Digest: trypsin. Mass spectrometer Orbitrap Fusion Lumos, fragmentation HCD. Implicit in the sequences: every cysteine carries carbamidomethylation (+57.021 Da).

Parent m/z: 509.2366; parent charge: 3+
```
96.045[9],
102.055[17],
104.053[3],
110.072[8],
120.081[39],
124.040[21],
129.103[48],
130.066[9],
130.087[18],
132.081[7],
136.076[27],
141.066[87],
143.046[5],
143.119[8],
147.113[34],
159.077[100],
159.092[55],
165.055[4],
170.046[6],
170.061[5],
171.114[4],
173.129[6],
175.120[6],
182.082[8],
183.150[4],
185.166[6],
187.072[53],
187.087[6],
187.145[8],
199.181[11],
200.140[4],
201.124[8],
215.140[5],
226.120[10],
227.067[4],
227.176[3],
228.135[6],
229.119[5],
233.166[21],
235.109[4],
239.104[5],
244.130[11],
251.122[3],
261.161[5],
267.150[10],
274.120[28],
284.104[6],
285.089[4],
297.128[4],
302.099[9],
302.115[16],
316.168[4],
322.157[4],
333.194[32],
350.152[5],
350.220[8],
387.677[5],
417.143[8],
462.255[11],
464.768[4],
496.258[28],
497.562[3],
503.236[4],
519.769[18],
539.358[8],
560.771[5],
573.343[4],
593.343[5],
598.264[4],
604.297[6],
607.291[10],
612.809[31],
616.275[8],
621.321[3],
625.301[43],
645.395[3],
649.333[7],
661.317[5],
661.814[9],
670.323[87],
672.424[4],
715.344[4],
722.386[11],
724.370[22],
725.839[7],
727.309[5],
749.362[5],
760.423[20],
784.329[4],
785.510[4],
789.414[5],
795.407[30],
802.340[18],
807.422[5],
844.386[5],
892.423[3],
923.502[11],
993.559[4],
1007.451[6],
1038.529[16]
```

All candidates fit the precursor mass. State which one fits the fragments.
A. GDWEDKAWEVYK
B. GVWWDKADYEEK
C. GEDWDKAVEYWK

Answer: C
Compare the matched b and y ions: 8 for A, 1 for B and 15 for C.

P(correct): 0.99
Peak annotations: a2 159.077, y10++ 670.323, immonium W 159.092, b2 187.072, y1-H2O 129.103, y4 625.301, y1 147.113, y2 333.194, y9++ 612.809, y6 795.407, int. DW-CO 274.120, y3 496.258, immonium Y 136.076, y5 724.370, y1-NH3 130.087, y8++ 519.769, b7 802.340, immonium E 102.055, y8 1038.529, int. DW 302.115, y7 923.502, int. DK 244.130, y7++ 462.255, y4-H2O 607.291, y10-NH3++ 661.814, b3 302.099, int. DWD 417.143, int. AV-CO 143.119, int. VE-CO 201.124, y11-H2O++ 725.839, y9-NH3++ 604.297, y10-H2O++ 661.317, int. YW 350.152, int. VE 229.119, int. AV 171.114, y2-NH3 316.168, precursor-H2O+++ 503.236, b7-H2O 784.329, int. YW-CO 322.157, int. KA 200.140